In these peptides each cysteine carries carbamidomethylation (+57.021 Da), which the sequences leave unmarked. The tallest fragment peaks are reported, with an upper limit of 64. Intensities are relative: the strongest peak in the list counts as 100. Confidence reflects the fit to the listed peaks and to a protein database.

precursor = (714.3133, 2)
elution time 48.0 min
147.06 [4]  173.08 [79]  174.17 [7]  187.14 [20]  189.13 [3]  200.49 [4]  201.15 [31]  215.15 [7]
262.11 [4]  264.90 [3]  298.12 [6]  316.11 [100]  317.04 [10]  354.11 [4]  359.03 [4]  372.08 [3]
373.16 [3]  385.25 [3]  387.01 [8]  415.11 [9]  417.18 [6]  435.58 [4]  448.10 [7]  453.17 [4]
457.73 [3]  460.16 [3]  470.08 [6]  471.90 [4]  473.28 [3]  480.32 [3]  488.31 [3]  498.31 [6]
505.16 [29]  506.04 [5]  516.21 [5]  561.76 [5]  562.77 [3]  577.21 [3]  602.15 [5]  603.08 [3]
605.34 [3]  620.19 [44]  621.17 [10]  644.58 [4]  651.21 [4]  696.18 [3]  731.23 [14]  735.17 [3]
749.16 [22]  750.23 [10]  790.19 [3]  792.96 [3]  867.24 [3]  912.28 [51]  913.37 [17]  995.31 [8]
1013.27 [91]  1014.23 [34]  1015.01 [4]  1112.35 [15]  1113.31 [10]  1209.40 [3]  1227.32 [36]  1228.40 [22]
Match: SLDVTYEN(deam)GGEDK
Conf.: 98%
PTMs: deamidation on N8
Calculated mass: 1426.6100 Da
Intensity explained: 82%
Cleavages seen: 10 of 12
Protein: RNA polymerase sigma-70 factor, sigma-B/F/G subfamily (HMPREF0389_01178, D6GSU1)
Measured neutral mass: 1426.612 Da
Assignments: {"147.06": "y1", "173.08": "a2", "201.15": "b2", "262.11": "y2", "298.12": "b3-H2O", "316.11": "b3", "373.16": "y3-H2O", "387.01": "a4", "415.11": "b4", "448.10": "y4", "505.16": "y5", "506.04": "y5 13C", "516.21": "b5", "602.15": "y6-H2O", "620.19": "y6", "621.17": "y6 13C", "651.21": "a6", "731.23": "y7-H2O", "749.16": "y7", "750.23": "y7 13C", "790.19": "b7-H2O", "912.28": "y8", "913.37": "y8 13C", "995.31": "y9-H2O", "1013.27": "y9", "1014.23": "y9 13C", "1112.35": "y10", "1113.31": "y10 13C", "1209.40": "y11-H2O", "1227.32": "y11", "1228.40": "y11 13C"}

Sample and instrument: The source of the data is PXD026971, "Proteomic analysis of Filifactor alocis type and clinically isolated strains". The sample derives from Filifactor alocis. The study compares the whole proteomes of a Filifactor alocis reference strain and nine clinical oral isolates by label-free quantification, in triplicate cultures per strain. Strains carrying the RTX toxin gene ftxA are compared with strains lacking it. Recorded for this sample: material: cells; medium: fastidious anaerobe agar; time: 3 days; extract: tryptic digest (PreOmics iST). Enzyme: trypsin. Acquisition details: instrument Orbitrap Fusion, fragmentation HCD. MS2 resolution: low (0.5 m/z tolerance).